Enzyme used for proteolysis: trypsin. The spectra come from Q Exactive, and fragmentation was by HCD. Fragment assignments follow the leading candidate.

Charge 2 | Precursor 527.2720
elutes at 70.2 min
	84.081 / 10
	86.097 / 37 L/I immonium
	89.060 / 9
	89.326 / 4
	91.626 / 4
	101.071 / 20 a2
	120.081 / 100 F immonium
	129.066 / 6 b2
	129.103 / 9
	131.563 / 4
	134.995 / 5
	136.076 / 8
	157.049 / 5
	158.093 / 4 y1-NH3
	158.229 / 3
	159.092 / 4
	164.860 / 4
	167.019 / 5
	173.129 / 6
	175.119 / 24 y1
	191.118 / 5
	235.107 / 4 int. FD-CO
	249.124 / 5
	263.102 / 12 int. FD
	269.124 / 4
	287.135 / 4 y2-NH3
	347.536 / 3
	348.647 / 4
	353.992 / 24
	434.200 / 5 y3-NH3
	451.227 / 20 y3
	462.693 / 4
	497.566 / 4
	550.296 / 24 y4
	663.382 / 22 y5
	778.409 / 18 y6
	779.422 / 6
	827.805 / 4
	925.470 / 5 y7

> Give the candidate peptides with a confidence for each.
GAFDLVFER (99%)

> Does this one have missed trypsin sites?
No, none.

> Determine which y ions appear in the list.
y1, y3, y4, y5, y6 and y7.

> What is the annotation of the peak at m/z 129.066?
m/z 129.066: b2, the first 2 residues (GA), charge 1+.

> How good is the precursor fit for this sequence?
The m/z should be 527.2718 in theory, so the error is +0.3 ppm.